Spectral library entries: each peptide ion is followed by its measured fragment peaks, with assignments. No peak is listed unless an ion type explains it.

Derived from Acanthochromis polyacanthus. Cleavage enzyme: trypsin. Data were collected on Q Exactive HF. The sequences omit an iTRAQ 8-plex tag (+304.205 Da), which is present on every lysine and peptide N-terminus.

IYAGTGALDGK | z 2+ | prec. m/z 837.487
[
- 418.294 999 (b1)
- 508.337 655 (y2)
- 305.210 461 (intact tag)
- 581.357 314 (b2)
- 1256.687 241 (y10)
- 451.317 232 (y1)
- 652.393 221 (b3)
- 390.299 205 (a1)
- 1022.580 161 (y8)
- 623.364 145 (y3)
- 1093.619 137 (y9)
- 1166.635 124 (b9)
- 938.513 98 (b7)
- 553.362 84 (a2)
- 736.454 80 (y4)
- 709.421 77 (b4)
- 864.508 72 (y6)
]
Probability correct: 99%

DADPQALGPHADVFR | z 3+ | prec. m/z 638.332
[
- 606.301 999 (b3)
- 175.119 434 (y1)
- 110.072 433 (imm(H))
- 898.449 323 (y8)
- 420.238 200 (b1)
- 421.256 191 (y3)
- 841.436 168 (y7)
- 101.071 160 (imm(Q))
- 1011.528 113 (y9)
- 491.276 112 (b2)
- 1082.577 96 (y10)
- 744.380 91 (y6)
- 831.410 89 (b5)
- 297.155 54 (int PQA)
]
Probability correct: 99%

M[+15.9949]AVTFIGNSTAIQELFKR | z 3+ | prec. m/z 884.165
[
- 175.119 999 (y1)
- 452.244 700 (b1)
- 1124.670 640 (y6)
- 870.466 496 (b5)
- 622.351 449 (b3)
- 459.285 421 (b2-CH4SO)
- 558.353 409 (b3-CH4SO)
- 523.280 371 (b2)
- 996.609 369 (y5)
- 305.210 348 (intact tag)
- 1237.756 335 (y7)
- 867.570 311 (y4)
- 983.553 310 (b6)
- 806.466 273 (b5-CH4SO)
- 723.397 262 (b4)
- 919.554 251 (b6-CH4SO)
- 1667.930 248 (y12)
- 754.485 236 (y3)
- 659.400 227 (b4-CH4SO)
- 1308.800 207 (y8)
- 1107.644 178 (y6-NH3)
- 705.388 172 (b4-H2O)
- 1040.569 163 (b7)
]
Probability correct: 99%

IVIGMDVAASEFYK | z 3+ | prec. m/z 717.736
[
- 933.534 999 (b6)
- 418.293 929 (b1)
- 451.315 851 (y1)
- 517.362 590 (b2)
- 614.378 530 (y2)
- 630.445 407 (b3)
- 136.075 395 (imm(Y))
- 761.447 346 (y3)
- 305.209 307 (intact tag)
- 687.466 277 (b4)
- 304.095 275 (int GMD)
- 1032.602 230 (b7)
- 417.179 219 (int IGMD)
- 104.053 192 (imm(M))
- 217.082 146 (int SE)
- 102.055 137 (imm(E))
- 390.299 125 (a1)
- 1103.637 122 (b8)
- 977.518 118 (y5)
- 890.485 103 (y4)
- 818.507 100 (b5)
]
Probability correct: 99%